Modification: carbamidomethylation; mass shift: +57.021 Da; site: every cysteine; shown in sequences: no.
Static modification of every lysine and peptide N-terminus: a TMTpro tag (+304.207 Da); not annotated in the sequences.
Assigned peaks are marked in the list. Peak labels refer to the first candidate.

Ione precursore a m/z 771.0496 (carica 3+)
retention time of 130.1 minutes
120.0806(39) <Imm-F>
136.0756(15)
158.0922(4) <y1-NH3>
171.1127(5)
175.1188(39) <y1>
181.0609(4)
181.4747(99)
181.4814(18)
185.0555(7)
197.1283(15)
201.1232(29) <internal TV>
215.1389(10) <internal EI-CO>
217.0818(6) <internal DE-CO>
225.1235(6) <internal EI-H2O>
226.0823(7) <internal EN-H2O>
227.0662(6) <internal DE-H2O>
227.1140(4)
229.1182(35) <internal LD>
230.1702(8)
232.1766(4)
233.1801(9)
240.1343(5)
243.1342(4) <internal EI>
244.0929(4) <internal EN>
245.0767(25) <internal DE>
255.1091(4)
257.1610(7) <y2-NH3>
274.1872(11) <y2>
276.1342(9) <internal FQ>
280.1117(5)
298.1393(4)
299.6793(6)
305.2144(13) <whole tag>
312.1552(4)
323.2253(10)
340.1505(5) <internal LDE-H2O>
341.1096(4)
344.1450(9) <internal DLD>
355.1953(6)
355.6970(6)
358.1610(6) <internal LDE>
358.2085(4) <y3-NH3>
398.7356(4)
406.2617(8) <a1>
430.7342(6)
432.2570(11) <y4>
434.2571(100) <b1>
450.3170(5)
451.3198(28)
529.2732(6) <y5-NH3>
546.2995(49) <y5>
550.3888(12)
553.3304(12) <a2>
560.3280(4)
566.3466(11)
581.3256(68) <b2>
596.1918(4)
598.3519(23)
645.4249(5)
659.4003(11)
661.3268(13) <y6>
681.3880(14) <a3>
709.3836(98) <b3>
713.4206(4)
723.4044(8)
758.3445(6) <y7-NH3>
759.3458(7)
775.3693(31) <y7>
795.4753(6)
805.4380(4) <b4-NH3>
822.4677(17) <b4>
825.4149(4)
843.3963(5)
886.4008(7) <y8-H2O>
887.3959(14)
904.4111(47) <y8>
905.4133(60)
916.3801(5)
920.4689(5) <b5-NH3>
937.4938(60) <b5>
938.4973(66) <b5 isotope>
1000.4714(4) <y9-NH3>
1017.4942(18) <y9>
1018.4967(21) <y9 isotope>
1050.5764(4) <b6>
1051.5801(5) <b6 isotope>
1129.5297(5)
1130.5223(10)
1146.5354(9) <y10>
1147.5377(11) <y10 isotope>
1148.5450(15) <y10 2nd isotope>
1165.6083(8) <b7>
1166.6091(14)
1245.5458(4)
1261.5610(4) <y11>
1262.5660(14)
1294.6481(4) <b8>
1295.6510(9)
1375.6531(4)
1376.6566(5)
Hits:
#1 EFQLDLDEIENDNGTVR: 0.99
Formula: C92[13C]7H156N24[15N]2O37
Mass error: -1.3 ppm
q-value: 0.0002
Residues whose order the peaks leave open: G14-T15

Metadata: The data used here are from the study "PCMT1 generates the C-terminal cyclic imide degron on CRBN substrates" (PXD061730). Organisms in this study: Homo sapiens and Mus musculus. Sample details: run type: fraction series; material: hippocampus; tmt channels: wild type and Crbn knockout mice (4 each); fraction: 10. Enzyme used for proteolysis: trypsin. Tandem mass spectra were obtained on Orbitrap Eclipse by means of HCD fragmentation.